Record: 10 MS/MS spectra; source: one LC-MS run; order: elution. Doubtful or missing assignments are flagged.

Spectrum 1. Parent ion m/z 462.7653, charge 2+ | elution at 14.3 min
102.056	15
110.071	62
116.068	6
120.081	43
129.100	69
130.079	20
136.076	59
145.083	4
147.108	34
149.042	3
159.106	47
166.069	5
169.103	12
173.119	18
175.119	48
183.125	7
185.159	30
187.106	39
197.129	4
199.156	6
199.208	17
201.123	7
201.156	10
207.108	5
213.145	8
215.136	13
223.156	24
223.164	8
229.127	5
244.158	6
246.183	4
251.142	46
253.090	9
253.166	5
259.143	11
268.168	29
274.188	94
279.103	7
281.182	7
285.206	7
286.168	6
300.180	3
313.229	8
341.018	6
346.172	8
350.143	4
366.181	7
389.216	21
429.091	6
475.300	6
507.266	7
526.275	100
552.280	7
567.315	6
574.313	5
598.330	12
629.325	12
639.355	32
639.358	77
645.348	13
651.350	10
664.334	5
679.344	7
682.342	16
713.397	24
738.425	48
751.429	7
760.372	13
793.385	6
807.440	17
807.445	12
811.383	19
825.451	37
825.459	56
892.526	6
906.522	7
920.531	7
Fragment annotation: 175.119 [y1] | 274.188 [y2] | 389.216 [y3] | 526.275 [y4] | 639.358 [y5] | 738.425 [y6] | 825.459 [y7] | 187.106 [b2] | 651.350 [b6] | 807.445 [y7-H2O] | 268.168 [b3-H2O] | 366.181 [internal-LHD] | 110.071 [immonium H]
Peptide call: VSVLHDVR
Match probability: 99%
Matched intensity: 40%; Backbone bonds with an ion: 7 of 7; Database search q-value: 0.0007; Termini: one end was not made by the enzyme

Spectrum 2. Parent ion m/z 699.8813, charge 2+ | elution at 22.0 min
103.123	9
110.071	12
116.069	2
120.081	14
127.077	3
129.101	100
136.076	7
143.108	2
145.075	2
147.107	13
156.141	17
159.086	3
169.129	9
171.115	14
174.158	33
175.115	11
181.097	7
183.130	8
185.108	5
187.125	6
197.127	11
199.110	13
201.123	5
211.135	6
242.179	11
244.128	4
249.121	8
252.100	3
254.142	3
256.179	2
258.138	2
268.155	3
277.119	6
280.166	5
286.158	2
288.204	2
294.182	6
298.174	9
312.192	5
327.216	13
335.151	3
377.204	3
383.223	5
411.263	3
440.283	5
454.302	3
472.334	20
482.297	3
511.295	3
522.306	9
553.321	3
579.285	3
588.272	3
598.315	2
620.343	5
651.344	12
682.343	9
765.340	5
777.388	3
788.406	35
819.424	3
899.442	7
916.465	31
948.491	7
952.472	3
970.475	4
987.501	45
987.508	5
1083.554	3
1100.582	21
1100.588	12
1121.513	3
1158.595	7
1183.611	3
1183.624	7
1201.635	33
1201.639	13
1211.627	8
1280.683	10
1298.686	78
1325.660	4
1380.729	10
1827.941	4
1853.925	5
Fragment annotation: 288.204 [y2] | 522.306 [y4] | 651.344 [y5] | 788.406 [y6] | 916.465 [y7] | 987.501 [y8] | 1100.588 [y9] | 1201.635 [y10] | 1298.686 [y11] | 197.127 [b2] | 298.174 [b3] | 411.263 [b4] | 482.297 [b5] | 899.442 [y7-NH3] | 970.475 [y8-NH3] | 1083.554 [y9-NH3] | 1183.624 [y10-H2O] | 1280.683 [y11-H2O] | 280.166 [b3-H2O] | 454.302 [a5] | 171.115 [internal-PT-CO] | 181.097 [internal-PT-H2O] | 199.110 [internal-PT] | 294.182 [internal-PTL-H2O] | 312.192 [internal-PTL] | 110.071 [immonium H] | 120.081 [immonium F]
Peptide call: VPTLAQHESFLR via the M+1 peak
Match probability: 99%
Matched intensity: 46%; Backbone bonds with an ion: 9 of 11; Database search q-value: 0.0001

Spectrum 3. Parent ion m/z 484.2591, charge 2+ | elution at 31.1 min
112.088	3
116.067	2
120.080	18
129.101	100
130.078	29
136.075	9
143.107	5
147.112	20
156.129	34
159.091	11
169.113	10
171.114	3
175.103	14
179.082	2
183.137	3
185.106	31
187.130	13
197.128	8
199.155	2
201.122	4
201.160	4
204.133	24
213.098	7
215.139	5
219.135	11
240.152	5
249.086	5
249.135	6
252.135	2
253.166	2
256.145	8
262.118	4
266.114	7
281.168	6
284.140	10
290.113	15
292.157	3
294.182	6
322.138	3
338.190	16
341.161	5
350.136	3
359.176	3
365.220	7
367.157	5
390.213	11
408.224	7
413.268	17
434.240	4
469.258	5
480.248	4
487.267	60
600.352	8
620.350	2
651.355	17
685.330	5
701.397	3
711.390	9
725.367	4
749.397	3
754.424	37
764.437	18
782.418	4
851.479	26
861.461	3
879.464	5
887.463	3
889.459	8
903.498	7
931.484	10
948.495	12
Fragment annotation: 147.112 [y1] | 294.182 [y2] | 480.248 [y4] | 284.140 [y5(2+)] | 201.122 [b2] | 129.101 [y1-H2O] | 120.080 [immonium F]
Peptide call: VTSLSEGFK
Match probability: 30%
Next best: SDRKEGFK via the M+1 peak (confidence 30%); something else (confidence 40%)

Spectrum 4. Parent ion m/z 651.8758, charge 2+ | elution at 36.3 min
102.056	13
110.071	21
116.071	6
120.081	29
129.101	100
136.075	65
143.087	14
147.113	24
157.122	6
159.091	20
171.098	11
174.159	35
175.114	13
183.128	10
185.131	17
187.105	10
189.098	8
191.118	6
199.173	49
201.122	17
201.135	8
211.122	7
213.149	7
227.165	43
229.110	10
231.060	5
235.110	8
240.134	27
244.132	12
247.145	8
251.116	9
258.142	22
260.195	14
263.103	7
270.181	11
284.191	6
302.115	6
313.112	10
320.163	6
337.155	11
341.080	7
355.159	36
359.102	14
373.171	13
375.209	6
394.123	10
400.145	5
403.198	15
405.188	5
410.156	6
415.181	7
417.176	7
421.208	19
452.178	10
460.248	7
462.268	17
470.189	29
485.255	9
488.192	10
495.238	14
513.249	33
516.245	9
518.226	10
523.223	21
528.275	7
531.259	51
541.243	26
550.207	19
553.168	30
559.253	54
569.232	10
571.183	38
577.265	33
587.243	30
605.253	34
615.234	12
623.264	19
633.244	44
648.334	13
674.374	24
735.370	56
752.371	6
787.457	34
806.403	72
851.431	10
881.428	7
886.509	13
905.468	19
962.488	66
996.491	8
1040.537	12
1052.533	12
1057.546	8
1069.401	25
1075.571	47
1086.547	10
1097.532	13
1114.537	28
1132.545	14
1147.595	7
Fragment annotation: 462.268 [y4] | 648.334 [y6] | 735.370 [y7] | 806.403 [y8] | 905.468 [y9] | 962.488 [y10] | 1075.571 [y11] | 1057.546 [y11-H2O]
Peptide call: LLLGVASADTSVR via the M+1 peak
Match probability: 99%
Matched intensity: 15%; Backbone bonds with an ion: 7 of 12; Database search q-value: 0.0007

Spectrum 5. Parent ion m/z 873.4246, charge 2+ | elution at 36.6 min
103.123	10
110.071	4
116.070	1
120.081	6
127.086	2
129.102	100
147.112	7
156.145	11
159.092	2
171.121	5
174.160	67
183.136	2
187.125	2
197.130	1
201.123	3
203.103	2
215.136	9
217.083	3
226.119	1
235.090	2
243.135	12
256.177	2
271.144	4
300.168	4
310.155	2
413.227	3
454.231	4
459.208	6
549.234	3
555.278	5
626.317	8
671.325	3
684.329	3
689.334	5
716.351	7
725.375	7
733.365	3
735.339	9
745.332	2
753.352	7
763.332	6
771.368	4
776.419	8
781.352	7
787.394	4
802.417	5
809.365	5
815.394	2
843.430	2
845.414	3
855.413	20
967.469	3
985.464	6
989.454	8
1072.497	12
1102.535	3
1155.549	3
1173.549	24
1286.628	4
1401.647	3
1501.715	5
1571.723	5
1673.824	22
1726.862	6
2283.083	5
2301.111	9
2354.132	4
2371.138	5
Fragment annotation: 147.112 [y1] | 454.231 [y4] | 555.278 [y5] | 626.317 [y6] | 725.375 [y7] | 985.464 [y9] | 1072.497 [y10] | 1173.549 [y11] | 1286.628 [y12] | 1401.647 [y13] | 243.135 [b2] | 459.208 [b4] | 129.102 [y1-H2O] | 967.469 [y9-H2O] | 1155.549 [y11-H2O] | 215.136 [a2]
Peptide call: LETDITSEMVATGSYK via the M+1 peak
Match probability: 99%
Matched intensity: 40%; Backbone bonds with an ion: 11 of 15; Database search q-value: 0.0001

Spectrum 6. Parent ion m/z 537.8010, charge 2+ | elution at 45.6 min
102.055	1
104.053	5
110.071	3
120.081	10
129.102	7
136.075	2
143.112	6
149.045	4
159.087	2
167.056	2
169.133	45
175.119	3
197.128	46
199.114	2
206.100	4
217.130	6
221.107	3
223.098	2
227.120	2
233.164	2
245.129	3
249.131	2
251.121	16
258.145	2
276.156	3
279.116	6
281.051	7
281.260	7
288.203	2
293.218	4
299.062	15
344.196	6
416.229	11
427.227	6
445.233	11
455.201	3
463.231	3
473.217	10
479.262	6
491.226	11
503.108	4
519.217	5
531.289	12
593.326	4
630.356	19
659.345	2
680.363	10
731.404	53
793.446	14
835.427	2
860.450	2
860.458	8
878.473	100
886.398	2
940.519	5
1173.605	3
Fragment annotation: 175.119 [y1] | 288.203 [y2] | 531.289 [y4] | 630.356 [y5] | 731.404 [y6] | 878.473 [y7] | 197.128 [b2] | 344.196 [b3] | 659.345 [b6] | 860.458 [y7-H2O] | 169.133 [a2] | 120.081 [immonium F]
Peptide call: (+26)-VAFTVDQIR
Match probability: 75%
Next best: something else (confidence 25%)

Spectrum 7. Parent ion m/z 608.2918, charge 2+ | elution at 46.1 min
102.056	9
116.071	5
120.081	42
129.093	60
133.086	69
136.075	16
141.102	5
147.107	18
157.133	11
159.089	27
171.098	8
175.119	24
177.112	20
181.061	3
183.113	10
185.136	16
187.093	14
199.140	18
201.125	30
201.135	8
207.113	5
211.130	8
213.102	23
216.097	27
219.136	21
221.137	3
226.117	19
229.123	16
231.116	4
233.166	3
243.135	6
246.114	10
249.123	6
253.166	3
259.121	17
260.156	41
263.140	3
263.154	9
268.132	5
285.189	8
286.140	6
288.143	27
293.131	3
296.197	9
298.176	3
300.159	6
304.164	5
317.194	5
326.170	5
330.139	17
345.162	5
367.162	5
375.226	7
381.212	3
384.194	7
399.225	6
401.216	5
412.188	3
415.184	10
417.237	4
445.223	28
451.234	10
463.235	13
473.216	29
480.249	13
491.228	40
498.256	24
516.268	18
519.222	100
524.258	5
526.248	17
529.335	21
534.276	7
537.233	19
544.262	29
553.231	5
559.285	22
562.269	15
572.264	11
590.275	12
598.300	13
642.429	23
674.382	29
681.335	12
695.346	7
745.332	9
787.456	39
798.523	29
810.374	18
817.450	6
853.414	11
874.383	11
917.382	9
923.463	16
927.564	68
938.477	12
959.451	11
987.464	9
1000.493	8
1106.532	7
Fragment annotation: 175.119 [y1] | 304.164 [y2] | 451.234 [y3] | 598.300 [y4] | 745.332 [y5] | 874.383 [y6] | 987.464 [y7] | 681.335 [y5-CH4SO] | 923.463 [y7-CH4SO] | 102.056 [a1] | 201.125 [a2] | 120.081 [immonium F]
Peptide call: EVIEM(ox)FFER
Match probability: 90%
Matched intensity: 12%; Backbone bonds with an ion: 7 of 8; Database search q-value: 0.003

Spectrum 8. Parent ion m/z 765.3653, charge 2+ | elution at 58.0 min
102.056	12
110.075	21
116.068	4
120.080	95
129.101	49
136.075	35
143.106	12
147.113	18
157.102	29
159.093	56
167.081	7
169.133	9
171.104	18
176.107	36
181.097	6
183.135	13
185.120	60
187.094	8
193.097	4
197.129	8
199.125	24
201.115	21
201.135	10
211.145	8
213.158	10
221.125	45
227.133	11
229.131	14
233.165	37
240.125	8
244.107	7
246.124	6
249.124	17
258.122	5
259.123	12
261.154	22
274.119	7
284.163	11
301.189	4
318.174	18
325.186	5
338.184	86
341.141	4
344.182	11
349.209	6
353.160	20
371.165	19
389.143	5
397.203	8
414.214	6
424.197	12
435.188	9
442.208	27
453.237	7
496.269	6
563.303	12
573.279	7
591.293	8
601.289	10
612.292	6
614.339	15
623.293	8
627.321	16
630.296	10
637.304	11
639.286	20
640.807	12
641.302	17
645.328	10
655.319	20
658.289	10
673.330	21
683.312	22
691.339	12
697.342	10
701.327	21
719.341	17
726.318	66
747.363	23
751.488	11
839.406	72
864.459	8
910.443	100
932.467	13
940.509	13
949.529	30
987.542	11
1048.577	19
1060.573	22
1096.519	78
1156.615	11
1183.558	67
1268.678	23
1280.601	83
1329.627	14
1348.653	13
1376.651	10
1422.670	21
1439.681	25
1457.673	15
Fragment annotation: 338.184 [y2] | 639.286 [y4] | 726.318 [y5] | 839.406 [y6] | 910.443 [y7] | 1096.519 [y8] | 1183.558 [y9] | 1280.601 [y10] | 640.807 [y10(2+)] | 691.339 [y11(2+)] | 249.124 [b2] | 221.125 [a2] | 246.124 [internal-SW-CO] | 258.122 [internal-WA] | 274.119 [internal-SW] | 389.143 [internal-SWD] | 442.208 [internal-PSWA] | 120.080 [immonium F] | 136.075 [immonium Y] | 159.093 [immonium W]
Peptide call: FTPSWALSWDYR via the M+1 peak
Match probability: 99%
Matched intensity: 43%; Backbone bonds with an ion: 9 of 11; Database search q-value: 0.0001

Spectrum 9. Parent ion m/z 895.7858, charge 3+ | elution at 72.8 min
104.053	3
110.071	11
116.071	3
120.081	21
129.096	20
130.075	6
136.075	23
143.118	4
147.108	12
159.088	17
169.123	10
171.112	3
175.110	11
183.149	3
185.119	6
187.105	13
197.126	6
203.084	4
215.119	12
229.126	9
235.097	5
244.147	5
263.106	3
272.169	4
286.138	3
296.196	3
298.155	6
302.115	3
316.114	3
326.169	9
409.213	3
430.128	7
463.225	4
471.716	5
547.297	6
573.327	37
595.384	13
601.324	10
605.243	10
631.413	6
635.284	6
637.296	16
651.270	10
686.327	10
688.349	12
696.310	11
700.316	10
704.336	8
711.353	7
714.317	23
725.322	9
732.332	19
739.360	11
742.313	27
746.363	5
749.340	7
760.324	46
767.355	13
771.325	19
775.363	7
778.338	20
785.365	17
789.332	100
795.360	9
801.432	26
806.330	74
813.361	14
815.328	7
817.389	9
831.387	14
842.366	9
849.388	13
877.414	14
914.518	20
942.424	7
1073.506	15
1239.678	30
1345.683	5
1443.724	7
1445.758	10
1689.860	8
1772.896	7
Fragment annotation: 573.327 [y5] | 688.349 [y6] | 801.432 [y7] | 914.518 [y8] | 1239.678 [y11] | 203.084 [b2] | 605.243 [b5] | 817.389 [b7] | 1073.506 [b9] | 700.316 [b6-H2O] | 104.053 [immonium M]
Peptide call: MAWDTIVQQSATNPDLLLDPETVK
Match probability: 90%
Matched intensity: 17%; Backbone bonds with an ion: 9 of 23; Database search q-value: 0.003; Termini: one end was not made by the enzyme

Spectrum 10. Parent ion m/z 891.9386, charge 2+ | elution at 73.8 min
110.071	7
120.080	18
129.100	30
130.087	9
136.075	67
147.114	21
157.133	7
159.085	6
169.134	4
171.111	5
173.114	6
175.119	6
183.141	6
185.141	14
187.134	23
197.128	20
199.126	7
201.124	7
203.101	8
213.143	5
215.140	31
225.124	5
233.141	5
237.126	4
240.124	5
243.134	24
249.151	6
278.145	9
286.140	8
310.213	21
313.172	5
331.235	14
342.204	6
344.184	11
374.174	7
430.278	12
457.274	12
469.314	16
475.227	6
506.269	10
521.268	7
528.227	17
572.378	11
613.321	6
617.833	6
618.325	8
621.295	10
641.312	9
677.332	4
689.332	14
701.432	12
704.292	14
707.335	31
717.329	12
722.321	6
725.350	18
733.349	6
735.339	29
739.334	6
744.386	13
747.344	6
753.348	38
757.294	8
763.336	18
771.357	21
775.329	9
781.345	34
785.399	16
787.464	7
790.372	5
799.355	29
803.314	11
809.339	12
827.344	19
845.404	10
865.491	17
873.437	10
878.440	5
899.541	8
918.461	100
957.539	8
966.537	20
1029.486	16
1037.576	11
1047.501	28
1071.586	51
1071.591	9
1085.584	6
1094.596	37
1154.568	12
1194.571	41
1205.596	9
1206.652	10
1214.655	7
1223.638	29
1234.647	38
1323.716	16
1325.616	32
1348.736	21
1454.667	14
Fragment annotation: 147.114 [y1] | 506.269 [y4] | 621.295 [y5] | 918.461 [y8] | 1047.501 [y9] | 1194.571 [y10] | 1325.616 [y11] | 1454.667 [y12] | 215.140 [b2] | 457.274 [b4] | 130.087 [y1-NH3] | 1029.486 [y9-H2O] | 197.128 [b2-H2O] | 310.213 [b3-H2O] | 344.184 [internal-TLE] | 374.174 [internal-LEM] | 475.227 [internal-TLEM] | 641.312 [internal-PISDDI] | 120.080 [immonium F]
Peptide call: LTLEMFEPISDDIMK via the M+1 peak
Match probability: 99%
Matched intensity: 27%; Backbone bonds with an ion: 9 of 14; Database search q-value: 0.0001

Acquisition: Digestion protease: trypsin.